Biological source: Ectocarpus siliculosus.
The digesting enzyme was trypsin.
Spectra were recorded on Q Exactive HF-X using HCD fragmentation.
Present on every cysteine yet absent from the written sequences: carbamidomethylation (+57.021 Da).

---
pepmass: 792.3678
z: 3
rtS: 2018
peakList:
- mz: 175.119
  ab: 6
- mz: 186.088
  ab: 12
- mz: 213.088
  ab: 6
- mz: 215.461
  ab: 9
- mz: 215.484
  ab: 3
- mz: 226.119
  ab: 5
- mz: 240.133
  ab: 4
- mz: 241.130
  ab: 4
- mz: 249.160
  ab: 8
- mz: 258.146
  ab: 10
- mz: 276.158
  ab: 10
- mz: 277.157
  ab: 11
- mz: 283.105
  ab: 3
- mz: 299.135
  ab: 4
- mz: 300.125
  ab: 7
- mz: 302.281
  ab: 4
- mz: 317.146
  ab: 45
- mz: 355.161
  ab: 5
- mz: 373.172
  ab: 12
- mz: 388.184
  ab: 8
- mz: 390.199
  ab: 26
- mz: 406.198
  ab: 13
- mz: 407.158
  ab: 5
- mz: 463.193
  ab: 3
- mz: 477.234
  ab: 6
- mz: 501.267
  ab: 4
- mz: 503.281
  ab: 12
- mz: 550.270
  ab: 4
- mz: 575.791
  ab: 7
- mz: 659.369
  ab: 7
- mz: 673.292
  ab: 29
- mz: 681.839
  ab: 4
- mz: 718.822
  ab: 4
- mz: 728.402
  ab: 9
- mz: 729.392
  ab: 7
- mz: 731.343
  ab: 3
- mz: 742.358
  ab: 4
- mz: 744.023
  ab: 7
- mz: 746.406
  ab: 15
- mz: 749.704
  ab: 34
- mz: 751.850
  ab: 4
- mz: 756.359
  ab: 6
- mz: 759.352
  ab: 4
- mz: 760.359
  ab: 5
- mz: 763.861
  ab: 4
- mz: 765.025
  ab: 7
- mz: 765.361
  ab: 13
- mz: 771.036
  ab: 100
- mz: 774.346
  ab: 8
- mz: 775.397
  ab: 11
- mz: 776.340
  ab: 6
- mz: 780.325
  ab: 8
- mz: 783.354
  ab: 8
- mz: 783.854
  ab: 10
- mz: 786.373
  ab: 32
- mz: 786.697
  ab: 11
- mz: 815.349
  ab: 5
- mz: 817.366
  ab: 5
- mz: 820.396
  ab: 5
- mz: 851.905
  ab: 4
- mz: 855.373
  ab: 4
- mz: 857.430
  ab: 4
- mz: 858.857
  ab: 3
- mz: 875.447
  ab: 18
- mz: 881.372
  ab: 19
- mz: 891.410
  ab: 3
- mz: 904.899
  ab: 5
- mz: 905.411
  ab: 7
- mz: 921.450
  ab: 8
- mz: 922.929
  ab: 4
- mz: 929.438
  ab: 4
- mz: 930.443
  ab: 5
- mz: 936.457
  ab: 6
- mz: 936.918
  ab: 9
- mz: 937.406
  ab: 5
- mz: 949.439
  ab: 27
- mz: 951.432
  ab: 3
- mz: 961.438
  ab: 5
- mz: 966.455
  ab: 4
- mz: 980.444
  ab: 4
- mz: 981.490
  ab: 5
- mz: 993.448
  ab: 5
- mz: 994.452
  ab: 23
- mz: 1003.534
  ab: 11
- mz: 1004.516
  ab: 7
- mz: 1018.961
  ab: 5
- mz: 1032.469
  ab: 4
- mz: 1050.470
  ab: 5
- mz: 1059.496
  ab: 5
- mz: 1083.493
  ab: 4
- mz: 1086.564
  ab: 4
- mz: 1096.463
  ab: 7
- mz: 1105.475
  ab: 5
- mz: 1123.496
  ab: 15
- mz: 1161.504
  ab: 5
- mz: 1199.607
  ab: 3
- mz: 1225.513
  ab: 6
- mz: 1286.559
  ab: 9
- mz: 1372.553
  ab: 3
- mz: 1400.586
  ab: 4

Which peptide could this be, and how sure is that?
TREGNDLYM(ox)EM(ox)KESGVINEK (99%)

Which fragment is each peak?
* 276.158 = y2+
* 390.199 = y3+
* 503.281 = y4+
* 659.369 = y6+
* 746.406 = y7+
* 875.447 = y8+
* 1003.534 = y9+
* 575.791 = y10++
* 851.905 = y14++
* 966.455 = y16++
* 673.292 = b6+
* 786.373 = b7+
* 949.439 = b8+
* 1096.463 = b9+
* 1225.513 = b10+
* 1372.553 = b11+
* 815.349 = b13++
* 858.857 = b14++
* 936.918 = b16++
* 993.448 = b17++
* 1050.470 = b18++
* 258.146 = y2-H2O+
* 373.172 = y3-NH3+
* 728.402 = y7-H2O+
* 857.430 = y8-H2O+
* 241.130 = b2-NH3+
* 1032.469 = b9-CH4SO+
* 771.036 = prec-CH4SO+++
* 786.697 = prec-NH3+++
Further peaks fit a co-eluting peptide: NANYELTDDM(ox)QQK/2 at m/z 793.35, with b2+ 186.088, b4+ 463.193, y7+ 881.372, y8+ 994.452, y9+ 1123.496, y10+ 1286.559